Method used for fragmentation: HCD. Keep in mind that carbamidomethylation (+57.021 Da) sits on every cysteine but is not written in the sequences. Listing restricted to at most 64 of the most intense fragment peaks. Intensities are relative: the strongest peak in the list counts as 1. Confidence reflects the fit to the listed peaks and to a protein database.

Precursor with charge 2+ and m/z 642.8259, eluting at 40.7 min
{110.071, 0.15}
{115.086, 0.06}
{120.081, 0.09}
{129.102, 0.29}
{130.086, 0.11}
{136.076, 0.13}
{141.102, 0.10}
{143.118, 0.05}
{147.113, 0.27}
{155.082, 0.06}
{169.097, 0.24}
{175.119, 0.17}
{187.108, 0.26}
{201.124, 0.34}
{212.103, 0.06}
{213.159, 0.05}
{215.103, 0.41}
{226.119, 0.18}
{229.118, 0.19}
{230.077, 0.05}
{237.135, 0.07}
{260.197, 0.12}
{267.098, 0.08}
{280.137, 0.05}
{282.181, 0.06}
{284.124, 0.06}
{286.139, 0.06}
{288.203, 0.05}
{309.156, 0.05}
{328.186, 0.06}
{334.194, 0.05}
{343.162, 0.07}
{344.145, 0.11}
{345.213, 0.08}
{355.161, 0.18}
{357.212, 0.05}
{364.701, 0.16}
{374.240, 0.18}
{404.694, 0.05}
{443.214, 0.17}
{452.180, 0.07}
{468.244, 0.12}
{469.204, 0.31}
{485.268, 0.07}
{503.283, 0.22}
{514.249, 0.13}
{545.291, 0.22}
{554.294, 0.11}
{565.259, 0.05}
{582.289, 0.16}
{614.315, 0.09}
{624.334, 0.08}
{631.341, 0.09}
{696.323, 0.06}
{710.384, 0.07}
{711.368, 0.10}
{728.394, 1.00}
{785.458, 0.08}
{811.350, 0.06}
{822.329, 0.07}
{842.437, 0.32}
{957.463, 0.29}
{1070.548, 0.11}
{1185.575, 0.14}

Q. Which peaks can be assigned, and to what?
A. 129.102 y1-H2O | 130.086 y1-NH3 | 147.113 y1 | 187.108 a2 | 201.124 int(DL-CO) | 212.103 int(NP) | 215.103 b2 | 226.119 int(PQ) | 229.118 int(DL) | 230.077 int(DN) | 260.197 y2 | 328.186 b3 | 343.162 int(LDN) | 344.145 int(DLD) | 355.161 int(PQE) | 357.212 y3-NH3 | 364.701 y6++ | 374.240 y3 | 443.214 b4 | 469.204 int(NPQE) | 485.268 y4-H2O | 503.283 y4 | 582.289 int(PQENI) | 614.315 y5-NH3 | 631.341 y5 | 710.384 y6-H2O | 711.368 y6-NH3 | 728.394 y6 | 842.437 y7 | 957.463 y8 | 1070.548 y9 | 1185.575 y10

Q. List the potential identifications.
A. VDLDNPQENIK
Assignment confidence: 99%

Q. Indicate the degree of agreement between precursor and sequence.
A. Theory gives m/z 642.8251; the error is then +1.2 ppm.

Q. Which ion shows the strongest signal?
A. The peak at m/z 728.394 comes from y6, that is, the last 6 residues (PQENIK), charge 1+.

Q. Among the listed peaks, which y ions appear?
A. y1, y2, y3, y4, y5, y6, y7, y8, y9 and y10.